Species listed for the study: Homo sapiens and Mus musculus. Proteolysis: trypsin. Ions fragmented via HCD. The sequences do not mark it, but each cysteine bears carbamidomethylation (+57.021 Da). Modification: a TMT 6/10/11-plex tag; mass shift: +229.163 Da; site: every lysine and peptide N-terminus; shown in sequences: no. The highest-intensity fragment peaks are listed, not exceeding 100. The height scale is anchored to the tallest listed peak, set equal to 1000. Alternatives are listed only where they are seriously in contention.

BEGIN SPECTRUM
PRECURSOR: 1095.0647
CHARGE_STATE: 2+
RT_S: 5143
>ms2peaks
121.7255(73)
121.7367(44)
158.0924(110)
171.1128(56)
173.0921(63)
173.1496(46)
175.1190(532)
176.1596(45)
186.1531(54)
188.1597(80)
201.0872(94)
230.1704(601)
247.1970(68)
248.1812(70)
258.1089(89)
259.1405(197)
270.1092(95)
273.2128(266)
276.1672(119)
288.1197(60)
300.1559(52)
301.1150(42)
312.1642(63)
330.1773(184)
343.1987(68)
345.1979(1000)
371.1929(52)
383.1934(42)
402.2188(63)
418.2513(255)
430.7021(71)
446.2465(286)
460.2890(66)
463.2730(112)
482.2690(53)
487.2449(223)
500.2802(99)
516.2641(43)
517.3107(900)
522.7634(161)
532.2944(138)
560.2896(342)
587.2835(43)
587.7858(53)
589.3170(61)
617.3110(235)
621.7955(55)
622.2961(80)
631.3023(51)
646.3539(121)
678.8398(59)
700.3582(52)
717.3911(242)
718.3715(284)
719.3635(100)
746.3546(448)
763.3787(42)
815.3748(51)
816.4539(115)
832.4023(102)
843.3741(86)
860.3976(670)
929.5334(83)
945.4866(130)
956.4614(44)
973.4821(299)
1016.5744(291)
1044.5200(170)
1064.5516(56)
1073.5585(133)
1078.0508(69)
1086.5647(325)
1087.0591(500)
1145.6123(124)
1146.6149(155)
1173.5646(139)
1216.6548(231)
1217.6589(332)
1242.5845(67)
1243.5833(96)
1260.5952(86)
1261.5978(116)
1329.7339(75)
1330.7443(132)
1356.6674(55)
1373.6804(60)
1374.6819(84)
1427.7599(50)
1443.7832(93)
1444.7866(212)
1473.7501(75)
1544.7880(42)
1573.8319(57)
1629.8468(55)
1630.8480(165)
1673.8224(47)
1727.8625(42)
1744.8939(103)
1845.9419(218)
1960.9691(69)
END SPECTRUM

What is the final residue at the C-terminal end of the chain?
Arginine, R.

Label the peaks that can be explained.
y1-NH3 158.0924 | int(VA) 171.1128 | int(AT) 173.0921 | y1 175.1190 | int(AE) 201.0872 | whole tag 230.1704 | int(AEG) 258.1089 | y2-NH3 259.1405 | int(AES-H2O) 270.1092 | y2 276.1672 | int(AES) 288.1197 | int(VAE) 300.1559 | int(NGE) 301.1150 | y3-NH3 330.1773 | int(GLAT) 343.1987 | b1 345.1979 | int(AEGL) 371.1929 | a2 418.2513 | b2 446.2465 | y4 460.2890 | y5-NH3 500.2802 | y5 517.3107 | a3 532.2944 | b3 560.2896 | a4 589.3170 | b4 617.3110 | y6 646.3539 | y7-NH3 700.3582 | y7 717.3911 | b5 746.3546 | y8 816.4539 | a6 832.4023 | b6-NH3 843.3741 | b6 860.3976 | a7 945.4866 | b7-NH3 956.4614 | b7 973.4821 | y10 1016.5744 | b8 1044.5200 | precursor-NH3²⁺ 1086.5647 | precursor-NH3²⁺ iso1 1087.0591 | y11 1145.6123 | y11 iso1 1146.6149 | b9 1173.5646 | y12 1216.6548 | y12 iso1 1217.6589 | b10-H2O 1242.5845 | b10-H2O iso1 1243.5833 | b10 1260.5952 | b10 iso1 1261.5978 | y13 1329.7339 | b11 1373.6804 | b11 iso1 1374.6819 | y14 1443.7832 | y16 1629.8468

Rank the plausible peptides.
1. DTNGENIAESLVAEGLATR (99%)

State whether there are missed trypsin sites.
No site was missed.

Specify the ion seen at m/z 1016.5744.
It is y10 at m/z 1016.5744: the last 10 residues (SLVAEGLATR), charge 1+.